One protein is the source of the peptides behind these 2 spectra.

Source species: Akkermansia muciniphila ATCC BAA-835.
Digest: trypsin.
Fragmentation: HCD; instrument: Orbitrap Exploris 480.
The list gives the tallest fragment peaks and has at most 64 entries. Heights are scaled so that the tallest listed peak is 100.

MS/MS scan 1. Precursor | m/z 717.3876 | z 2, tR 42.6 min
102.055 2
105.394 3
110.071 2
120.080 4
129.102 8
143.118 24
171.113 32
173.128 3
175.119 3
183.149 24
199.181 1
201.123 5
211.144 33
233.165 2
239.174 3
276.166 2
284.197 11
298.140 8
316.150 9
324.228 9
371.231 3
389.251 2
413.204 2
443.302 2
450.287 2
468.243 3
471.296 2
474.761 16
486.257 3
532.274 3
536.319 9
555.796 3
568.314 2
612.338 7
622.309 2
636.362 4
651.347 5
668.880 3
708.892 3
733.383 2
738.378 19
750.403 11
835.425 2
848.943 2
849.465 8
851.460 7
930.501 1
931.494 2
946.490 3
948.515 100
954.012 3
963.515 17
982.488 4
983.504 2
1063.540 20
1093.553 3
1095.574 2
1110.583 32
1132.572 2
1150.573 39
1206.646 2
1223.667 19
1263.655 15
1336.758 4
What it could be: {"AVLSDPISDFLTR": "high, 99%"}
Assigned peaks: {"120.080": "F immonium", "143.118": "a2", "171.113": "b2", "173.128": "internal LS-CO", "175.119": "y1", "183.149": "internal PI-CO", "201.123": "internal LS", "211.144": "internal PI", "276.166": "y2", "284.197": "b3", "298.140": "internal LSD-H2O", "316.150": "internal LSD", "371.231": "b4", "389.251": "y3", "413.204": "internal LSDP", "468.243": "b5-H2O", "474.761": "y8++", "486.257": "b5", "532.274": "y9++", "536.319": "y4", "651.347": "y5", "738.378": "y6", "851.460": "y7", "930.501": "y8-H2O", "931.494": "y8-NH3", "948.515": "y8", "1063.540": "y9", "1132.572": "y10-H2O", "1150.573": "y10", "1263.655": "y11"}

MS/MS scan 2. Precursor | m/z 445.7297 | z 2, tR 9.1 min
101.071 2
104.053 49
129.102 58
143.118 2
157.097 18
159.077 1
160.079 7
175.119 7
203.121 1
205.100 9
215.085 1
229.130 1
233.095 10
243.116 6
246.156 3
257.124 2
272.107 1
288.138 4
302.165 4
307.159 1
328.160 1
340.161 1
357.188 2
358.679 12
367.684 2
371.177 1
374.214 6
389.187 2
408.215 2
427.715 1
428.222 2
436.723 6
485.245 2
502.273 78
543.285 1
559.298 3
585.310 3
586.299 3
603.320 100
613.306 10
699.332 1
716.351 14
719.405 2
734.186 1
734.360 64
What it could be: {"GVMTGAQAR": "high, 99%"}
Assigned peaks: {"101.071": "Q immonium", "104.053": "M immonium", "129.102": "a2", "157.097": "b2", "159.077": "internal TG", "175.119": "y1", "205.100": "internal MT-CO", "215.085": "internal MT-H2O", "229.130": "y2-NH3", "233.095": "internal MT", "246.156": "y2", "257.124": "internal GAQ", "288.138": "b3", "302.165": "y6++", "328.160": "internal GAQA", "357.188": "y3-NH3", "358.679": "y7-H2O++", "367.684": "y7++", "371.177": "b4-H2O", "374.214": "y3", "389.187": "b4", "408.215": "y8-H2O++", "428.222": "y4-NH3", "436.723": "precursor-H2O++", "485.245": "y5-NH3", "502.273": "y5", "585.310": "y6-H2O", "586.299": "y6-NH3", "603.320": "y6", "734.360": "y7"}

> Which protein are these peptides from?
Small ribosomal subunit protein uS8 (rpsH, B2UQM4).

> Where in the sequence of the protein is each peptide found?
AVLSDPISDFLTR (2-14), GVMTGAQAR (112-120).

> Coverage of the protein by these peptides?
The peptides include 22 of the 133 residues of the protein (17%).